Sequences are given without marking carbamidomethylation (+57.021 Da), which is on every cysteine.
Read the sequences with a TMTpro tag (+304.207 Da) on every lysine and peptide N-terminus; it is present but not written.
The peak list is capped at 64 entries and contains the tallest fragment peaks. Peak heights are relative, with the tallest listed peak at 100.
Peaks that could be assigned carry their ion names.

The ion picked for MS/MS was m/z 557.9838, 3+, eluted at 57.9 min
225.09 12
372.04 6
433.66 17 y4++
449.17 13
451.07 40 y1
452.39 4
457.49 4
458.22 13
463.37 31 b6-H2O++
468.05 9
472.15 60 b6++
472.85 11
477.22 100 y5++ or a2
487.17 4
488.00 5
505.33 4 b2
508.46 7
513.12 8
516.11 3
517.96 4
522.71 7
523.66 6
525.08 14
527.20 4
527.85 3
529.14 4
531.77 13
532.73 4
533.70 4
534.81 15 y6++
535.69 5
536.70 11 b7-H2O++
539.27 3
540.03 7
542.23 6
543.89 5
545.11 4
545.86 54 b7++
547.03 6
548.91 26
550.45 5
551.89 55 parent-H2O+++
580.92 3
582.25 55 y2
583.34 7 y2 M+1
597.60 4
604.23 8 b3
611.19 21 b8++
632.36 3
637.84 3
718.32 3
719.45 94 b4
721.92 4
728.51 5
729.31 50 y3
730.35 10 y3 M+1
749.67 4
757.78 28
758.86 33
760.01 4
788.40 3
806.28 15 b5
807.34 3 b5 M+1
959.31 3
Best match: LSVN[Deamidated]SHFMK, very strong
Formula: C63[13C]14H124N14[15N]4O20S; Theoretical neutral mass: 1670.9311 Da; Error: -0.9 ppm; Share of listed intensity explained: 66%; Bonds covered: 7 of 8; Species: Homo sapiens; Measured neutral mass: 1670.930 Da; Residues the ladder does not order: L1-S2

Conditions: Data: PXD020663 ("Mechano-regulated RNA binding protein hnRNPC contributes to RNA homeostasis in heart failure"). The sample under study is from Homo sapiens. For digestion, trypsin was used. Instrument = Orbitrap Fusion Lumos; fragmentation = CID. Fragment tolerance: 0.5 m/z.